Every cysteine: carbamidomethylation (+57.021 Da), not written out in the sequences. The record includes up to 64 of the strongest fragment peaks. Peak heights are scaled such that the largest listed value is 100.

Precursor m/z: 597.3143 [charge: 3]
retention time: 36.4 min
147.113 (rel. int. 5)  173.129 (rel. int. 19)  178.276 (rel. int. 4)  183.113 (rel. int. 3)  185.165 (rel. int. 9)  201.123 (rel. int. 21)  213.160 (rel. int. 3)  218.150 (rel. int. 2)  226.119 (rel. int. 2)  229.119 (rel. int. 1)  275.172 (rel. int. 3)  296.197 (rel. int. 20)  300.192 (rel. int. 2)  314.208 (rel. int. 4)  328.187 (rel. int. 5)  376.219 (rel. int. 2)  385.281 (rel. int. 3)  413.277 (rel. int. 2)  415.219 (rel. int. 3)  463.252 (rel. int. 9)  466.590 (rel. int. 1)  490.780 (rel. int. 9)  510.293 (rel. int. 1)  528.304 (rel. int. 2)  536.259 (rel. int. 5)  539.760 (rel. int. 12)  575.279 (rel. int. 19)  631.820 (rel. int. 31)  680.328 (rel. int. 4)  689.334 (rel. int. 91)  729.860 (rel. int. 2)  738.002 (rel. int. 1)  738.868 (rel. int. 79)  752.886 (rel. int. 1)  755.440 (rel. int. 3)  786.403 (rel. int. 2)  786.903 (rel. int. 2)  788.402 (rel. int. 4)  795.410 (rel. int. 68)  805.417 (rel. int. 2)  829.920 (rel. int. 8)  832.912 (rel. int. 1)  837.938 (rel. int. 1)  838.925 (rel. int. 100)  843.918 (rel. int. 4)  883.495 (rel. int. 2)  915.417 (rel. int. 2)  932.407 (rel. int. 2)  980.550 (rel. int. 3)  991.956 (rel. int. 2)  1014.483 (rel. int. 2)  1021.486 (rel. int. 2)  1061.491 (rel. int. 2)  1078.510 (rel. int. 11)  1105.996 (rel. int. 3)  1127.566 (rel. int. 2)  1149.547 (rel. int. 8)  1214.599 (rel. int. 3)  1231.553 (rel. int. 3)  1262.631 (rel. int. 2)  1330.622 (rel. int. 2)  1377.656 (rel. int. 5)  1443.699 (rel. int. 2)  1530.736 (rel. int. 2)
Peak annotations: y1 +K (147.113), y2 +A (218.150), y3 +G (275.172), y4 +T (376.219), y5 +S (463.252), y8 +RAD (805.417), y10 +SE (1021.486), y11 +G (1078.510), y11^2+ (539.760), y12 +A (1149.547), y12^2+ (575.279), y13 +L (1262.631), y13^2+ (631.820), y14 +D (1377.656), y14^2+ (689.334), y15^2+ +V (738.868), y16^2+ +L (795.410), y17^2+ +S (838.925), b2 +IS (201.123), b3 +L (314.208), b4 +V (413.277), b5 +D (528.304), b16^2+ (786.903), y11-17 (1061.491), y14-18^2+ (680.328), y15-18^2+ (729.860), y16-18^2+ (786.403), y17-18^2+ (829.920), b2-18 (183.113), b3-18 (296.197), b5-18 (510.293), a2 (173.129), a4 (385.281), internal-LV-28 (185.165), internal-LV (213.160), internal-DL (229.119), internal-SLV (300.192), internal-LVD (328.187), internal-SLVD (415.219)
Suggested sequence: ISLVDLAGSERADSTGAK, probability 99%
Mods: none
Precursor error: -0.4 ppm
Matched intensity: 89%
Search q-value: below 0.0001
Measured neutral mass: 1788.921 Da

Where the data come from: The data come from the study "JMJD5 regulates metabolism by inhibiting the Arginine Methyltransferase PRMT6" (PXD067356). The study covers Homo sapiens and Mus musculus. The enzyme used for digestion was trypsin. Spectra from Orbitrap Fusion Lumos, fragmentation method HCD.